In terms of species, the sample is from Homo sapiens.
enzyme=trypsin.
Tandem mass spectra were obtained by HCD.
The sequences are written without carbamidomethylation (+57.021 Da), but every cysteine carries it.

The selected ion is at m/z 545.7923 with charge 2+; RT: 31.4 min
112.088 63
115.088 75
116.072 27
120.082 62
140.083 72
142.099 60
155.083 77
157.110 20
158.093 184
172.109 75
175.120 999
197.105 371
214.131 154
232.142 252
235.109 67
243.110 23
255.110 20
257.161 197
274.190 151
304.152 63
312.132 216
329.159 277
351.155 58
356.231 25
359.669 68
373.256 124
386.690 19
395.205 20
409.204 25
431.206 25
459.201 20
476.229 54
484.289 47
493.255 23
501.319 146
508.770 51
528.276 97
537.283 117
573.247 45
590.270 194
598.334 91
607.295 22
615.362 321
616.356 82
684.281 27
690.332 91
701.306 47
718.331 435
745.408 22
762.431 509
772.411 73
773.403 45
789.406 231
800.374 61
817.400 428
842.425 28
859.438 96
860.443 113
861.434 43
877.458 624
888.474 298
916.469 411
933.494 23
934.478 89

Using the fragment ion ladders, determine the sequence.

The precursor sits at m/z 545.7923 with charge 2+, so the neutral mass is 1089.570 Da.

y ions in order from the C-terminus, measured from water plus a proton (19.018):
y1 175.120: +156.102 = R
y2 274.190: +99.070 = V
y3 373.256: +99.066 = V
y4 501.319: +128.063 = Q
y5 615.362: +114.043 = N
y6 762.431: +147.069 = F
y7 877.458: +115.027 = D
What is left from the last y ion to MH+: 213.12 = maybe G + R, or N + V; order not shown

Start at 1.007 (a proton) and follow the b series from the N-terminus:
b2 214.131: +213.124 = maybe G + R, or N + V; order not shown
b3 329.159: +115.028 = D
b4 476.229: +147.070 = F
b5 590.270: +114.041 = N
b6 718.331: +128.061 = Q
b7 817.400: +99.069 = V
b8 916.469: +99.069 = V
Mass difference, last b ion to MH+ minus H2O: 156.10 = R

Combined: <gap 213.124>DFNQVVR. These steps give only the mass of each gap.

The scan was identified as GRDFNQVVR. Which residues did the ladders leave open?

213.124 = GR (calculated 213.123)
Calculated mass 1089.568 Da; observed 1089.570 Da.

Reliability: 0.99
Fragment ions:
- 112.088: immonium R-NH3
- 120.082: immonium F
- 157.110: y1-H2O
- 158.093: y1-NH3
- 175.120: y1
- 197.105: b2-NH3
- 214.131: b2
- 243.110: internal NQ
- 257.161: y2-NH3
- 274.190: y2
- 312.132: b3-NH3
- 329.159: b3
- 351.155: b6-NH3++
- 356.231: y3-NH3
- 359.669: b6++
- 373.256: y3
- 409.204: b7++
- 459.201: b4-NH3
- 476.229: b4
- 484.289: y4-NH3
- 501.319: y4
- 508.770: y8-NH3++
- 537.283: parent-NH3++
- 573.247: b5-NH3
- 590.270: b5
- 598.334: y5-NH3
- 615.362: y5
- 690.332: a6
- 701.306: b6-NH3
- 718.331: b6
- 745.408: y6-NH3
- 762.431: y6
- 789.406: a7
- 800.374: b7-NH3
- 817.400: b7
- 877.458: y7
- 888.474: a8
- 916.469: b8